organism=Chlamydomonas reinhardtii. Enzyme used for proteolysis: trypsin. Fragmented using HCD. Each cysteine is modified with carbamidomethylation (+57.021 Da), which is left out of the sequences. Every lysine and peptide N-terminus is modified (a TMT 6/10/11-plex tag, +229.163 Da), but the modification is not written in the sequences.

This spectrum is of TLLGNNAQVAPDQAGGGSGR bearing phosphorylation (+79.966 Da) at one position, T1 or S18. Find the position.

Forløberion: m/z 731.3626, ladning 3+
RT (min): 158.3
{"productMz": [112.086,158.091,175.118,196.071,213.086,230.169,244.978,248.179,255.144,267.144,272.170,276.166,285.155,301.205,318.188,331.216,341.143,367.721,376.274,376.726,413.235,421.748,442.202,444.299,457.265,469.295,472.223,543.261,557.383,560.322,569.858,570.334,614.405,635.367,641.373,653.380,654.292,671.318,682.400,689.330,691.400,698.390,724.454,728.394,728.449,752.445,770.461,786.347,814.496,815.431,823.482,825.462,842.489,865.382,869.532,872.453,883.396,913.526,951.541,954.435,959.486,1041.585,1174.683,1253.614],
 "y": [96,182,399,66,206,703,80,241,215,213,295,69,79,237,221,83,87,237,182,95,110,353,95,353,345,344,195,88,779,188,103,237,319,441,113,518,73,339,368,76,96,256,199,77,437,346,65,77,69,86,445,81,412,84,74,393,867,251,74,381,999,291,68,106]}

Localization to S18 is in line with b(3) at 557.383, b(5) at 728.449 and b(6) at 842.489; localization to T1 is not. Site: S18. Peptide: TLLGNNAQVAPDQAGGGS[Phospho]GR.

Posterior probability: 0.99
Assigned peaks: 112.086 [Imm-R-17]; 158.091 [y(1)-17]; 175.118 [y(1)]; 230.169 [whole tag]; 285.155 [internal LGN]; 331.216 [b(1)]; 341.143 [internal PDQ]; 442.202 [y(10)-98^2]; 444.299 [b(2)]; 472.223 [y(6)-98]; 543.261 [y(7)-98]; 557.383 [b(3)]; 614.405 [b(4)]; 671.318 [y(8)-98]; 728.449 [b(5)]; 786.347 [y(9)-98]; 814.496 [a(6)]; 825.462 [b(6)-17]; 842.489 [b(6)]; 883.396 [y(10)-98]; 913.526 [b(7)]; 954.435 [y(11)-98]; 1041.585 [b(8)]